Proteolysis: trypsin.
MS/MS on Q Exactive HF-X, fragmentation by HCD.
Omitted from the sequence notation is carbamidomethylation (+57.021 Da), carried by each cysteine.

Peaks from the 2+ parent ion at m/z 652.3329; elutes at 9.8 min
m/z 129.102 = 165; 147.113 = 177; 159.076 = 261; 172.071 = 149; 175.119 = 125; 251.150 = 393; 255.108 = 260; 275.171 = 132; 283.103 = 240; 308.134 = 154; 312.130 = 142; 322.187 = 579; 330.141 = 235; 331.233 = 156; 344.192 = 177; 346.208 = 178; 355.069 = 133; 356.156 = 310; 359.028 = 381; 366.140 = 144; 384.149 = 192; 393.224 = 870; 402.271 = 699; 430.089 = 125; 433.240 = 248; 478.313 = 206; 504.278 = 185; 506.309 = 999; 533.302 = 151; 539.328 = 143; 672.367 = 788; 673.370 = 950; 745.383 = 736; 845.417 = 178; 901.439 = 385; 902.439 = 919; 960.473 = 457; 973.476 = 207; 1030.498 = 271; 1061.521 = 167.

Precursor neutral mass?
1302.651 Da, calculated as (m/z − 1.00728) × 2.

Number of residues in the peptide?
Residues: 11.

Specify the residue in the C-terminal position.
Arginine (R)

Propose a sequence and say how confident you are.
K[+114.0429]TSQPDTASVR (prob. 99%)

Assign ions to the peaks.
y7 (745.383), y9 (960.473), b2 (344.192), y10 (1061.521), y5 (533.302), y1 (175.119)
Probably co-isolated: TGNGAGGDPAASAQK, 2+, precursor 651.31. Ions: y1 (147.113), b2 (159.076), y2 (275.171), b4 (330.141), y3 (346.208), y4 (433.240), y5 (504.278), y7 (672.367), y10 (901.439)